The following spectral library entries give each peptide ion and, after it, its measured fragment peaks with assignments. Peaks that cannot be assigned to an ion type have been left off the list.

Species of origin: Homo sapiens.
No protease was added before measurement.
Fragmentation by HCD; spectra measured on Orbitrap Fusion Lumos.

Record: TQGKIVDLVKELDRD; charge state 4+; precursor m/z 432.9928
186.123: 23 = int(GK)
201.123: 12 = int(DL-CO)
228.170: 6 = int(VK)
229.118: 13 = int(DL)
230.113: 22 = b2
290.145: 21 = y2
299.207: 8 = int(GKI)
328.186: 20 = int(IVD)
379.687: 11 = y6-NH3++
388.200: 31 = y6++
405.172: 24 = y3
437.734: 18 = y7++
441.271: 6 = int(IVDL)
494.277: 27 = y8++
500.619: 17 = y13+++
518.256: 47 = y4
528.313: 11 = b5
551.790: 54 = y9++
601.324: 40 = y10++
629.289: 8 = y5-H2O
647.299: 100 = y5
657.866: 40 = y11++
775.394: 90 = y6
874.462: 22 = y7
987.547: 5 = y8
1102.574: 12 = y9
Match probability: 0.99